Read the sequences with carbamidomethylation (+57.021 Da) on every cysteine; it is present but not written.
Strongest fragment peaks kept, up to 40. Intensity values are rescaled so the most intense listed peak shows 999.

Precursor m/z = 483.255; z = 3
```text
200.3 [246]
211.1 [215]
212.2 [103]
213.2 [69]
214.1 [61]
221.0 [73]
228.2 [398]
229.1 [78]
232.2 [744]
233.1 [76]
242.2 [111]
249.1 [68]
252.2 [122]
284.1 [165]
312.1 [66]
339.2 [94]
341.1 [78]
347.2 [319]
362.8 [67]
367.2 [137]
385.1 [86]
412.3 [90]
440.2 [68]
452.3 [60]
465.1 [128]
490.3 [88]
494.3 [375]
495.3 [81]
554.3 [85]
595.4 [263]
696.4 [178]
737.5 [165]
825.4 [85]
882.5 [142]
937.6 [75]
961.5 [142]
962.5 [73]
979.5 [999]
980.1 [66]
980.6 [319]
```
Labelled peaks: y2+ +GR = 232.2, y3+ +D = 347.2, y4+ +F = 494.3, y5+ +T = 595.4, y6+ +T = 696.4, y7+ +Q[Deamidated] = 825.4, y8+ +G = 882.5, y9+ +P = 979.5, y9++ = 490.3, y10++ +K = 554.3, b2+ +LN = 228.2, b3+ +I = 341.1, b6++ +KPG = 312.1, y9-H2O+ = 961.5, b2-NH3+ = 211.1, b4-NH3+ = 452.3, b9-NH3+ = 937.6, a2+ = 200.3, y4+ isotope = 495.3
Candidate peptides:
  LNIKPGQ[Deamidated]TTFDGR, 98%
Chemical formula: C63H102N18O21
Calculated mass: 1446.7467 Da
Backbone bonds with an ion: 10 of 12

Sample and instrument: The peptides result from digestion with trypsin. The data were collected using HCD fragmentation. Low-resolution MS/MS; allow 0.5 m/z on fragment masses.